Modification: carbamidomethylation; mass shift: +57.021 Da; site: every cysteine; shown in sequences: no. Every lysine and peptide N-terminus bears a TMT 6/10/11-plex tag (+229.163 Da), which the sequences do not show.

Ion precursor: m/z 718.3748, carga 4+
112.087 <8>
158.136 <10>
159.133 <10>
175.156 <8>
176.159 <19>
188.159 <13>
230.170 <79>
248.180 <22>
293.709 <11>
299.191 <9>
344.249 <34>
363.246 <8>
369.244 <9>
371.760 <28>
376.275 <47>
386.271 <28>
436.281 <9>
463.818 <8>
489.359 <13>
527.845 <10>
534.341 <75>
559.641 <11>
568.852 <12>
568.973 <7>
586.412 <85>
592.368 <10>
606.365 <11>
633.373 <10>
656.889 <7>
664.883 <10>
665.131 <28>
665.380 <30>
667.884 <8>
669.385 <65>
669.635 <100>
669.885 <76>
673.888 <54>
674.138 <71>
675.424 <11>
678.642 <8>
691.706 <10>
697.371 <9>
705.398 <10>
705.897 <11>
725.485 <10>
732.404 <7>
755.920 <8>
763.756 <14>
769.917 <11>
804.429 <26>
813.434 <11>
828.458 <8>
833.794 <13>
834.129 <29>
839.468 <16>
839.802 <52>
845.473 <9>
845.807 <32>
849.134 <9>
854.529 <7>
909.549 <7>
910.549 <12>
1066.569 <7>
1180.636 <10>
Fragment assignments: 376.275 [y1] | 489.359 [y2] | 586.412 [y3] | 293.709 [y3++] | 371.760 [y4++] | 436.281 [y5++] | 534.341 [y7++] | 386.271 [b1] | 606.365 [b6++] | 725.485 [y4-NH3] | 363.246 [y4-NH3++] | 854.529 [y5-NH3] | 568.852 [y8-H3PO4++] | 633.373 [y9-H3PO4++] | 705.398 [b8-H3PO4++] | 769.917 [b9-H3PO4++] | 112.087 [Imm-R-NH3] | 230.170 [intact tag] | 705.897 [b8-H3PO4++ iso1]
Call: RPNKQEES(ph)ES(ph)PVERPLK
Conf.: firm
Molecular formula: C109[13C]12H205N30[15N]3O42P2; Theoretical neutral mass: 2869.4709 Da; Bonds covered: 8 of 16; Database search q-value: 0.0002; Protein: SRSF protein kinase 1 (SRPK1, Q96SB4); Protein's organism: Homo sapiens

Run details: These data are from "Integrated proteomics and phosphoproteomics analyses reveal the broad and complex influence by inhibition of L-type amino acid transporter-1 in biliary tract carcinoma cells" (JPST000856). The material is from Homo sapiens. Conditions of this sample: strain: KKU-213; material: biliary tract cancer cells; extract: IMAC phosphopeptide enrichment. The proteins were cleaved with trypsin. Acquired on Q Exactive.